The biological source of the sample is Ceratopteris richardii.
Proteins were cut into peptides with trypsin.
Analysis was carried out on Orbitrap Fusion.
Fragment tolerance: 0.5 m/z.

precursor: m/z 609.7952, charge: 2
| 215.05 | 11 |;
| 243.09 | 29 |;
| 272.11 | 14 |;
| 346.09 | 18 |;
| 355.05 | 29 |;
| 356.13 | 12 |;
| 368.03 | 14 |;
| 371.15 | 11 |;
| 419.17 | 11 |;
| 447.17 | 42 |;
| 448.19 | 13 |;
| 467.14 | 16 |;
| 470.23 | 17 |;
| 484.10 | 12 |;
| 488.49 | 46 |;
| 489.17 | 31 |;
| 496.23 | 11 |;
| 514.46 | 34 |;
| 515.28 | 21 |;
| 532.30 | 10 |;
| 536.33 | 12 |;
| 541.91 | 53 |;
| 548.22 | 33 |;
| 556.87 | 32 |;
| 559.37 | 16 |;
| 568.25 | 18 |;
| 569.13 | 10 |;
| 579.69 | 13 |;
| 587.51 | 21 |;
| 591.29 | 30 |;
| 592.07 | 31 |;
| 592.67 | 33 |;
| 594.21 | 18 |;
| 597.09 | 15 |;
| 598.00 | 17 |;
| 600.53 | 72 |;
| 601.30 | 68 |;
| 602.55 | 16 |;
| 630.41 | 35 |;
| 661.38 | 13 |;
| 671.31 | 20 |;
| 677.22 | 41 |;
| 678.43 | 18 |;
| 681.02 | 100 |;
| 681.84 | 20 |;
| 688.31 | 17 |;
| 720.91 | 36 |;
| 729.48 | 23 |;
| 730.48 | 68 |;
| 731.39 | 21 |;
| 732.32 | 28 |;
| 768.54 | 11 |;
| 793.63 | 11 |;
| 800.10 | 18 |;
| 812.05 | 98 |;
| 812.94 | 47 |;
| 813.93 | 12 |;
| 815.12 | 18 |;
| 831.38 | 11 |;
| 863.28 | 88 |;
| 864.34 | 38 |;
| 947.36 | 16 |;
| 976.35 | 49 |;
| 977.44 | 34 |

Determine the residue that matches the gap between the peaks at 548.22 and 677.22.
The residue matching the gap of 129.00 is glutamate (E), residue mass 129.04.

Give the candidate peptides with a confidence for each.
LEIWEEM(ox)PR
How sure: 0.99

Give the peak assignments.
215.05: a2
243.09: b2
272.11: y2
356.13: b3
419.17: y3
489.17: y7²⁺
548.22: y4
600.53: prec-H2O²⁺
671.31: b5
677.22: y5
863.28: y6
864.34: y6 13C
947.36: b7
976.35: y7
977.44: y7 13C

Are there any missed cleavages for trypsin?
No missed sites.

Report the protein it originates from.
Malonate--CoA ligase (KP509_31G052400, A0A8T2R074), residues 544 to 552.

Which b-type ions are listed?
b2, b3, b5 and b7.